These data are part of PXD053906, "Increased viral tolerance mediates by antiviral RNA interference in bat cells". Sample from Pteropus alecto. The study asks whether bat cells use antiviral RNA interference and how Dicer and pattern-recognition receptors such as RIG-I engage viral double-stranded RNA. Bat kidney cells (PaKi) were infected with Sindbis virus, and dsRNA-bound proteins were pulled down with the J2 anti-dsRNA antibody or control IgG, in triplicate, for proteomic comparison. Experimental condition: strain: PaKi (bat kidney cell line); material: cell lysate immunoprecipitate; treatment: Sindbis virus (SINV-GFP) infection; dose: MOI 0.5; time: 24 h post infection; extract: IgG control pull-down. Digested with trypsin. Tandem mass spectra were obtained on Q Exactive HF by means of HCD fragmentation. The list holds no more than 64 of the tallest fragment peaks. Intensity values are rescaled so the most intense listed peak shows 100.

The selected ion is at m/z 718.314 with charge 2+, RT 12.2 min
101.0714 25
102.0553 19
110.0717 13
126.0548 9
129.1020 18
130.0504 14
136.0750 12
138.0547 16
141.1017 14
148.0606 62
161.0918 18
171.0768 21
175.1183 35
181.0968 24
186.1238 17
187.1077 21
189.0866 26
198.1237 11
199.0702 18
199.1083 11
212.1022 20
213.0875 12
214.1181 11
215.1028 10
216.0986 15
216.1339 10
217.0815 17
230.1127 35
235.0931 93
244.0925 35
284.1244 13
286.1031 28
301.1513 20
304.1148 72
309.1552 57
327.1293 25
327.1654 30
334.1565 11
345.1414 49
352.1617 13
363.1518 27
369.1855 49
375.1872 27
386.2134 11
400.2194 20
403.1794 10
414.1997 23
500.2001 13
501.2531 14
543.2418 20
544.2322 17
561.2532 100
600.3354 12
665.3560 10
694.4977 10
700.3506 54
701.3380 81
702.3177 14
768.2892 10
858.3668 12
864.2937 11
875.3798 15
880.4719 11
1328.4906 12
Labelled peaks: [(101.0714, "imm. Q"), (102.0553, "imm. E"), (130.0504, "y1-H2O"), (148.0606, "y1"), (161.0918, "a2"), (171.0768, "b2-H2O"), (189.0866, "b2"), (217.0815, "y2-H2O"), (235.0931, "y2"), (286.1031, "b3-H2O"), (304.1148, "b3"), (309.1552, "TQP-H2O internal"), (327.1654, "TQP internal"), (345.1414, "y3-H2O"), (363.1518, "y3"), (375.1872, "a4"), (403.1794, "b4"), (414.1997, "PTQS internal"), (500.2001, "b5-NH3"), (543.2418, "y5-H2O"), (561.2532, "y5"), (875.3798, "b8")]
Possible identities:
* TSDVNETQPTQSE [almost certain]
PTMs: none
Elemental formula: C56H90N16O28
Theoretical neutral mass: 1434.6110 Da
Explained intensity: 49%
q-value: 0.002
From protein: Myosin-10 (PAL_GLEAN10010236, L5JXR9)
Residues: 1992-2004
Protein's organism: Pteropus alecto
Neutral mass: 1434.613 Da